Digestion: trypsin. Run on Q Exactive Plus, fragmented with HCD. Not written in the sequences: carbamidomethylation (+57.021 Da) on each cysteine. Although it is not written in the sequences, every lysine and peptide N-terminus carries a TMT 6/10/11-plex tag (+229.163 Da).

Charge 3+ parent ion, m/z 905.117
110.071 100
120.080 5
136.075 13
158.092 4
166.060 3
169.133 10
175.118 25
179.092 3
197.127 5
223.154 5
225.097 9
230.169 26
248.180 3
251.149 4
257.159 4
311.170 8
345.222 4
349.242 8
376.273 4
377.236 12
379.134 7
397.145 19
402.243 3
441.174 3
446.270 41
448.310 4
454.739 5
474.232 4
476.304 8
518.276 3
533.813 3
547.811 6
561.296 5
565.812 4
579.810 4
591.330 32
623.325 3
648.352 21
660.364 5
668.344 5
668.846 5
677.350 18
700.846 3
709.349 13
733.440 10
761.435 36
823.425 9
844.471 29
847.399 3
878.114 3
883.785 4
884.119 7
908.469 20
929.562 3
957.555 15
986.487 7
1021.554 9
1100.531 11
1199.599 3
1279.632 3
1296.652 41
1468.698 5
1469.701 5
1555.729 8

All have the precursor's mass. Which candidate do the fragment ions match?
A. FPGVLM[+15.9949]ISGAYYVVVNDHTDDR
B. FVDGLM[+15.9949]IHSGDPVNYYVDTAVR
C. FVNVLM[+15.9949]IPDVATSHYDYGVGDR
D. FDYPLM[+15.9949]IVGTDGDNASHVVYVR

Chosen: B (FVDGLM[+15.9949]IHSGDPVNYYVDTAVR). Number of matched b and y ions: 2 for A, 22 for B, 3 for C and 2 for D.

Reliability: secure, 99%
Assigned peaks:
175.12: y1
345.22: y3
446.27: y4
561.30: y5
660.36: y6
823.43: y7
986.49: y8
1100.53: y9
1199.60: y10
1296.65: y11
1468.70: y13
1555.73: y14
377.24: b1
476.30: b2
591.33: b3
648.35: b4
761.44: b5
908.47: b6
1021.55: b7
579.81: b8++
623.33: b9++
709.35: b11++
158.09: y1-NH3
257.16: y2-NH3
1279.63: y11-NH3
844.47: b6-CH4SO
957.56: b7-CH4SO
349.24: a1
448.31: a2
733.44: a5
883.79: p-CH4SO+++
169.13: internal PV-CO
197.13: internal PV
223.15: internal IH-CO
225.10: internal HS
251.15: internal IH
311.17: internal PVN
397.15: internal HSGD
441.17: internal NYY
474.23: internal PVNY
110.07: immonium H
120.08: immonium F
136.08: immonium Y
230.17: intact tag
884.12: p-CH4SO+++ M+1
1469.70: y13 M+1